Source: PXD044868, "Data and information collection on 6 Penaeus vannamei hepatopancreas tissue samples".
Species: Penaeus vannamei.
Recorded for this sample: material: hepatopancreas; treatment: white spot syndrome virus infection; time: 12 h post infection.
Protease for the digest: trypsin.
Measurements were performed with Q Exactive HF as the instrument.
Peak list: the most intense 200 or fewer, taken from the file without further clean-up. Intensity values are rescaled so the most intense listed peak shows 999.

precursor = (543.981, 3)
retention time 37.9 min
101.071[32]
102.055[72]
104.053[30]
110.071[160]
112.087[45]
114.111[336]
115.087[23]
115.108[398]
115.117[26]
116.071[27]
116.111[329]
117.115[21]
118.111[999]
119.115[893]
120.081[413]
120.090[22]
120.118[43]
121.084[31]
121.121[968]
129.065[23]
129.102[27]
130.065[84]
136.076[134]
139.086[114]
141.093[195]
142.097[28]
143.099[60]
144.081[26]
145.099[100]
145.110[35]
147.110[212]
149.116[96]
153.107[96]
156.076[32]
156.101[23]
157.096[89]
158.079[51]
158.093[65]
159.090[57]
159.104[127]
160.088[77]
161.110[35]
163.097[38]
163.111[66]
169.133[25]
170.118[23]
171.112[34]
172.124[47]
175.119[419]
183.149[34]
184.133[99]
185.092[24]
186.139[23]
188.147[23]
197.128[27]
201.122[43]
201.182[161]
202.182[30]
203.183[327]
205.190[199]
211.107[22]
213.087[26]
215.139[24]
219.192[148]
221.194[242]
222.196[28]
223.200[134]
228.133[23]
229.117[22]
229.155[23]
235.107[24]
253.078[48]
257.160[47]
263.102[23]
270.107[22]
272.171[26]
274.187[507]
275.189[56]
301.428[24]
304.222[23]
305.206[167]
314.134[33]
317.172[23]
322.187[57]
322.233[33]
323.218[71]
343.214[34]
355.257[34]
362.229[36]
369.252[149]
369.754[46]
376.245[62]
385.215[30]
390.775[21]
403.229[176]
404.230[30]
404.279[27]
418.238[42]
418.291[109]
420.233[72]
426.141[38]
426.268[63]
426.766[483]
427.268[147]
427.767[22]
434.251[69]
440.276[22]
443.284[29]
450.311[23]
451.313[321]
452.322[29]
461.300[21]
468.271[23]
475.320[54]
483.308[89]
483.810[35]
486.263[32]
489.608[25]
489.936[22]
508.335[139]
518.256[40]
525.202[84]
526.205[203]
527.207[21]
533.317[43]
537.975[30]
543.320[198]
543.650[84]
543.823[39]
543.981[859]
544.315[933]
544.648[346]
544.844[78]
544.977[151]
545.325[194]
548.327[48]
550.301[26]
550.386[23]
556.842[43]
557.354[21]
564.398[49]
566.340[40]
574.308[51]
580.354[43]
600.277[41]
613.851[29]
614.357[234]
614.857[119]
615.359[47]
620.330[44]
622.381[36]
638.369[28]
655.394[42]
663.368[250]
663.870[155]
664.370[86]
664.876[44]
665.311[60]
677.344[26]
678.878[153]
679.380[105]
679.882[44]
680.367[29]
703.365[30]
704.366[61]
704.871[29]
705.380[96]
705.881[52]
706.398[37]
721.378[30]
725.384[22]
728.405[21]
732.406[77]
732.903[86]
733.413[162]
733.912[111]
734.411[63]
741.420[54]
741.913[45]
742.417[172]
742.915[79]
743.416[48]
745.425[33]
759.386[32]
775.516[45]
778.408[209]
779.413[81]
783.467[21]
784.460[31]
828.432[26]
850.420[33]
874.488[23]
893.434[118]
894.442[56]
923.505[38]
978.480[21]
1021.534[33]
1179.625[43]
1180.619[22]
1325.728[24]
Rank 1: [+304.2054]-K[+304.2054]DLFDEVR
Reliability: 99%
Modifications: an iTRAQ 8-plex tag on the N-terminus and an iTRAQ 8-plex tag on K1
Explained intensity: 45%
Backbone bonds with an ion: 7 of 7
Neutral mass: 1628.921 Da
Identified fragments: imm E 102.06; imm R-NH3 112.09; tag reporter 114.11; tag reporter 115.11; tag reporter 115.12; tag reporter 116.11; tag reporter 117.12; tag reporter 118.11; tag reporter 119.12; tag reporter 120.12; tag reporter 121.12; y1-NH3 158.09; y1 175.12; y2-NH3 257.16; y2 274.19; y2 13C 275.19; y3-H2O 385.22; y3 403.23; y3 13C 404.23; b3++ 483.31; b3++ 13C 483.81; y4 518.26; parent-H2O+++ 537.98; parent+++ 543.98; parent+++ 13C 544.32; parent+++ 13C2 544.65; b4++ 556.84; b5++ 614.36; b5++ 13C 614.86; b5++ 13C2 615.36; b6++ 678.88; b6++ 13C 679.38; b6++ 13C2 679.88; y6 778.41; y6 13C 779.41; y7 893.43; y7 13C 894.44